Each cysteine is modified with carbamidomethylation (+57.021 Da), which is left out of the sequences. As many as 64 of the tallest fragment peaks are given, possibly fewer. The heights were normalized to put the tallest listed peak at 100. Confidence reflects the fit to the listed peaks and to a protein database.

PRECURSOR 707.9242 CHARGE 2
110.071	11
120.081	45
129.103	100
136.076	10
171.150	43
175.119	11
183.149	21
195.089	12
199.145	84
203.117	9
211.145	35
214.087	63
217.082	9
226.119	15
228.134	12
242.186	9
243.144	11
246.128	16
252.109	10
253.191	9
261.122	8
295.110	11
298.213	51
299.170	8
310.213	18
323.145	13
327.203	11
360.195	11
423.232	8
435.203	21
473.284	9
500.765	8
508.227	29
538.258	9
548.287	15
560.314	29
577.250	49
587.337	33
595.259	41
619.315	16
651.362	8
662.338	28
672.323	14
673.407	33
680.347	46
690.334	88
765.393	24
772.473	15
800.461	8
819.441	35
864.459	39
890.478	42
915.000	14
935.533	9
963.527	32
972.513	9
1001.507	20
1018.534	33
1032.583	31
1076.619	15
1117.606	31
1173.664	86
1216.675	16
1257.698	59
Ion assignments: y1 175.119, y3 423.232, y4 538.258, y6 765.393, y7 864.459, y8 963.527, y9 1076.619, y10 1173.664, y10^2+ 587.337, b2 242.186, immonium F 120.081
Call: LKPLVVNIDFTR
Estimated probability: 99%
Chemical formula: C66H111N17O17
Precursor mass error: -0.4 ppm
Share of listed intensity explained: 19%
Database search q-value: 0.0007
Source protein: Acid ceramidase (asah1b, Q6PH71)
Location: 182-193
Observed mass: 1413.834 Da
Stretches of unproven order: L1-K2, N7-I8, F10-T11
Probably co-isolated: VVVVQAISALCQK, 2+, precursor 707.91. Ions: b2 199.145, b3 298.213, y3 435.203, y4 548.287, y7 819.441, y8 890.478, y9 1018.534, y10 1117.606, y11 1216.675

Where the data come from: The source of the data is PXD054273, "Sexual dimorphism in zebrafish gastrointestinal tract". Origin (species): Danio rerio. GI tract homogenized in 1% SDS with sonication; proteins run ~2 cm into 12% SDS-PAGE, in-gel reduction, alkylation and trypsin digestion; peptides extracted with formic acid/acetonitrile; label-free LC-MS/MS on Q Exactive HF. The sample: material: gastrointestinal tract. Peptides were produced with trypsin as the protease. Mass spectrometer: Q Exactive HF. Fragmentation method: HCD.